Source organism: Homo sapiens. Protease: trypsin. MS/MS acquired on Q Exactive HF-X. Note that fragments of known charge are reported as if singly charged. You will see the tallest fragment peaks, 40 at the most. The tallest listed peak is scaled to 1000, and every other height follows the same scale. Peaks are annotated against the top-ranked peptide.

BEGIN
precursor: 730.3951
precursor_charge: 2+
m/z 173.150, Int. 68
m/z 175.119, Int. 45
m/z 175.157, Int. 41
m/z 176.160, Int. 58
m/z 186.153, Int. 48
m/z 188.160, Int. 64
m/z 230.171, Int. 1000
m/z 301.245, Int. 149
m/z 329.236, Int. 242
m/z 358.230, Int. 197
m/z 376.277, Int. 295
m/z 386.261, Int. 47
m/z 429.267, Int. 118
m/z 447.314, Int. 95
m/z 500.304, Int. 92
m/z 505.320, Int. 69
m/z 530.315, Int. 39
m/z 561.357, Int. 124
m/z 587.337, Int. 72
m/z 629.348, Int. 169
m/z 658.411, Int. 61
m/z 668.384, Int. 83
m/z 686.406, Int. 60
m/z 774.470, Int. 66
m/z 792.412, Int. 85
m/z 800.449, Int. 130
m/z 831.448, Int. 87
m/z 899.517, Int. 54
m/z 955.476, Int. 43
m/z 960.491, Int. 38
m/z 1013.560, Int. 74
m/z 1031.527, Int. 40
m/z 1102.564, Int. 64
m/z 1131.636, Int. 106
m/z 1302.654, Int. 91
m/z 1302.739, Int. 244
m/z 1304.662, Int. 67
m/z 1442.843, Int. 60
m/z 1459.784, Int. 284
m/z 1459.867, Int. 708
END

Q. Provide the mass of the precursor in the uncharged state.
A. It comes to 1458.776 Da, via (m/z − 1.00728) × 2.

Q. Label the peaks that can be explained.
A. y(1) +K(+229.16) (376.277), y(2) +E (505.320), y(3) +Y (668.384), y(4) +Y (831.448), y(5) +E (960.491), y(6) +A (1031.527), y(7) +A (1102.564), b(1) +(+229.16)-Q (358.230), b(2) +A (429.267), b(3) +A (500.304), b(4) +E (629.348), b(5) +Y (792.412), b(6) +Y (955.476), precursor (1459.784), cleaved tag (230.171)

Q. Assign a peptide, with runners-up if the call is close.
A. (+229.16)-QAAEYYEK(+229.16), probability 0.99

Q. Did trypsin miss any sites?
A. No site was missed.